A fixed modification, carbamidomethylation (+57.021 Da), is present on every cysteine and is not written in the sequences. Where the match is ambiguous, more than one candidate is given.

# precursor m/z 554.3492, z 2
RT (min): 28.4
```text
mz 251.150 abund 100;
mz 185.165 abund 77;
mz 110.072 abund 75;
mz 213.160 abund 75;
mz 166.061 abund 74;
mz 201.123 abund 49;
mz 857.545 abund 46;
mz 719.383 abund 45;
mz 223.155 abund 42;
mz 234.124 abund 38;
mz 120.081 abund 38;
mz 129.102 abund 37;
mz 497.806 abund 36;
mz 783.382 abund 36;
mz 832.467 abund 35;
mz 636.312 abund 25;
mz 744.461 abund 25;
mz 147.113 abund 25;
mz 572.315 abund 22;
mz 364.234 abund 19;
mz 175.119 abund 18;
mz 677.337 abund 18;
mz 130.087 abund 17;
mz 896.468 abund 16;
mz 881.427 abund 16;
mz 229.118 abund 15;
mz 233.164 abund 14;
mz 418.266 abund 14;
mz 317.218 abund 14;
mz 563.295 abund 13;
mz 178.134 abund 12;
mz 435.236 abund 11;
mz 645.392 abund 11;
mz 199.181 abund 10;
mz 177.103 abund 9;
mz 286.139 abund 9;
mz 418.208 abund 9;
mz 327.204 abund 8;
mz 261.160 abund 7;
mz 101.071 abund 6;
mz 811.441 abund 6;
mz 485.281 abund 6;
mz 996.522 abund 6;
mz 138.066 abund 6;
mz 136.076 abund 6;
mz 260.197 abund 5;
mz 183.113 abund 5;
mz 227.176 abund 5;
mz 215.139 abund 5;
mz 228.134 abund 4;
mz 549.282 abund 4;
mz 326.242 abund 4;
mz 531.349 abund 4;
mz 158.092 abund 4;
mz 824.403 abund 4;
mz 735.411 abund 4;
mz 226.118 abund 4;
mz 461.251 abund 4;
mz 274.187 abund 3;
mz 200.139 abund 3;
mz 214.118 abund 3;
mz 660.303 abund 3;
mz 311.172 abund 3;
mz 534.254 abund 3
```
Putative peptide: IHLVNLTGLK - secure, 99%
Error: +2.4 ppm
Matched intensity: 38%
Cleavages seen: 9 of 9
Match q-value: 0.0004
Protein: DNA-directed RNA polymerase, mitochondrial (POLRMT, O00411)
Position in protein: 843-852
Stretches of unproven order: none
What each peak is:
110.072: H immonium
129.102: y1-H2O
130.087: y1-NH3
147.113: y1
223.155: a2
251.150: b2
260.197: y2
317.218: y3
327.204: int LVN
364.234: b3
418.266: y4
497.806: y9^2
531.349: y5
645.392: y6
744.461: y7
857.545: y8
Further peaks fit a co-eluting peptide: VLIFSQM[Oxidation]VR [z=2] - y1 175.119, b2 213.160, y2 274.187, b3 326.242, y4 549.282, y5 636.312, y6 783.382, y7 896.468

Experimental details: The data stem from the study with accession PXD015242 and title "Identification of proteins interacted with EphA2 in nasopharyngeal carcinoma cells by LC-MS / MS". The sample under study is from Homo sapiens. Recorded for this sample: strain: 5-8F nasopharyngeal carcinoma cell line; material: cell lysate; health: nasopharyngeal carcinoma; extract: anti-EphA2 co-immunoprecipitate, SDS-PAGE in-gel tryptic digest. The protease used was trypsin. These are HCD spectra acquired on Q Exactive.